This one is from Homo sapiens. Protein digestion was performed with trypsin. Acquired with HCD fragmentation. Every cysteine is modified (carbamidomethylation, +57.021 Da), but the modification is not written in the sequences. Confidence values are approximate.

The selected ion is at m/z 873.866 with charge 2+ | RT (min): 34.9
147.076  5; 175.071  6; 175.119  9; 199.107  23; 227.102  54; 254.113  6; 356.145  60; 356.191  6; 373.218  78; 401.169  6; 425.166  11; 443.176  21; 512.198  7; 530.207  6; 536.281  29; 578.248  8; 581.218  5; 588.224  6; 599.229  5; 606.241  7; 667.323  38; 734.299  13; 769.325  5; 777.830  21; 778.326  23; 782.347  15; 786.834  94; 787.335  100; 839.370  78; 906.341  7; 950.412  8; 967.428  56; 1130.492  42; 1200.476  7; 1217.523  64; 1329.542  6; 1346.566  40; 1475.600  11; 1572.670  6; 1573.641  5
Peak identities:
175.119: y1
373.218: y3
536.281: y4
667.323: y5
782.347: y6
839.370: y7
967.428: y8
1130.492: y9
1217.523: y10
1346.566: y11
1475.600: y12
1572.670: y13
786.834: y13 2+
175.071: b2
401.169: b4
530.207: b5
356.191: y3-NH3
1329.542: y11-NH3
777.830: y13-H2O 2+
778.326: y13-NH3 2+
254.113: b3-H2O
512.198: b5-H2O
599.229: b6-H2O
147.076: a2
199.107: PT internal
227.102: PE internal
356.145: PEQ(deam) internal
443.176: SPEQ(deam) internal
606.241: PEQ(deam)SY internal
734.299: PEQ(deam)SYQ internal
787.335: y13 2+ 13C
Candidate: SSPEQ(deam)SYQGDMYPTR, probability 99%
Mods: deamidation on Q5; Formula: C73H107N19O29S; Theoretical neutral mass: 1745.7203 Da; Species: Homo sapiens; Observed mass: 1745.717 Da